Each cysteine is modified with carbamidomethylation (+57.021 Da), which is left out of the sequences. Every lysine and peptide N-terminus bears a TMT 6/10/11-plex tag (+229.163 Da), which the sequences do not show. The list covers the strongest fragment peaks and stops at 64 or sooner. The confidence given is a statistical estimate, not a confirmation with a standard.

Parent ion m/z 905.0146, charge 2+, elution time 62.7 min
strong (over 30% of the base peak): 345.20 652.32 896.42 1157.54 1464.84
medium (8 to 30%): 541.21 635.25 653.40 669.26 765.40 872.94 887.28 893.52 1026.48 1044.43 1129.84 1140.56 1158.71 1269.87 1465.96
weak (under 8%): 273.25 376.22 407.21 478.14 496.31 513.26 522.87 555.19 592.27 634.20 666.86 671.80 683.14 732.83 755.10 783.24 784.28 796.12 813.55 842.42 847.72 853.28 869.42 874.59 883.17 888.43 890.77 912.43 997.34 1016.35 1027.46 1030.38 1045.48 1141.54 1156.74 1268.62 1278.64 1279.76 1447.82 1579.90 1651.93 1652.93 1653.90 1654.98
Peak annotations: y3 or b1 345.20, a3 513.26, b3 541.21, y5 555.19, y6-NH3 or y11++ 635.25, y6 652.32, y6 13C 653.40, b4 669.26, y13++ 732.83, y7 765.40, b5 783.24, b5 13C 784.28, a6 869.42, prec-H2O++ 896.42, y8 912.43, y9 1026.48, b7 1044.43, b7 13C 1045.48, y10 1140.56, y10 13C 1141.54, b8 1157.54, b8 13C 1158.71, y11 1268.62, y13 1464.84, y13 13C 1465.96
Match: DPVQNNFIPPIVAR (confidence 99%)
PTMs: only the fixed ones
Theoretical neutral mass: 1808.0148 Da
Error: -0.1 ppm
Matched intensity: 71%
Backbone bonds with an ion: 8 of 13
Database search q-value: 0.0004
Protein match: Discoidin, CUB and LCCL domain-containing protein 1 (DCBLD1, Q8N8Z6)
Position in protein: 377-390
Stretches of unproven order: P2-V3, P10-R14

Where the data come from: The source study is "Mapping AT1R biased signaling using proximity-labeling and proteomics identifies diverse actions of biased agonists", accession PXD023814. This sample is of Homo sapiens origin. Digest: trypsin. Fragmentation mode: CID. Fragment tolerance: 0.5 m/z.